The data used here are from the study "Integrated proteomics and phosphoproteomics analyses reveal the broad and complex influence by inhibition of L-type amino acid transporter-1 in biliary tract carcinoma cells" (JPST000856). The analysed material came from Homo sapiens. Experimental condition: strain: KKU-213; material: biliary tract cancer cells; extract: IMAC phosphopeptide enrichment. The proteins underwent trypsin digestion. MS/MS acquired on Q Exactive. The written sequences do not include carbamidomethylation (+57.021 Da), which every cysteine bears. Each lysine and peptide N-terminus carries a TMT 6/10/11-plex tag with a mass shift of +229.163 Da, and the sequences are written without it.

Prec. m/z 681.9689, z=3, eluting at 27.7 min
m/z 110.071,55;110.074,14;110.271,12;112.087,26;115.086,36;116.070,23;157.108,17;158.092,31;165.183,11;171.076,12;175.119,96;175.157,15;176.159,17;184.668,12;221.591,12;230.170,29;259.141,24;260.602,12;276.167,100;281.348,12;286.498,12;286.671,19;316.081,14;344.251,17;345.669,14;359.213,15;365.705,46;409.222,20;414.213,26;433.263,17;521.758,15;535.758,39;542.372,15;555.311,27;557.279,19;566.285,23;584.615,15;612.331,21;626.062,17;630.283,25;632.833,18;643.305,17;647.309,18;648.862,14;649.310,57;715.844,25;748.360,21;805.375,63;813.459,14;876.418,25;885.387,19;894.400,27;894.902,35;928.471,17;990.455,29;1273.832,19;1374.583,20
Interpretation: EGRGES[Phospho]ENAGTNQETR (confident)
Modifications: phosphorylation on S6 | Chemical formula: C73[13C]4H128N26[15N]O36P | Calculated monoisotopic mass: 2042.8857 Da | Precursor mass error: -0.4 ppm | Bonds covered: 9 of 15 | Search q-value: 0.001 | From protein: Serine/arginine-rich splicing factor 4 (SRSF4, Q08170) | Taxon: Homo sapiens
Annotation: 175.119 -> y1 | 276.167 -> y2 | 647.309 -> y5 | 748.360 -> y6 | 805.375 -> y7 | 876.418 -> y8 | 990.455 -> y9 | 359.213 -> b1 | 286.671 -> b3++ | 157.108 -> y1-H2O | 158.092 -> y1-NH3 | 259.141 -> y2-NH3 | 630.283 -> y5-NH3 | 1374.583 -> y13-H3PO4 | 555.311 -> b3-NH3 | 612.331 -> b4-NH3 | 414.213 -> b6-H3PO4++ | 535.758 -> b8-H3PO4++ | 649.310 -> precursor-H3PO4+++ | 112.087 -> immonium R-NH3 | 230.170 -> intact tag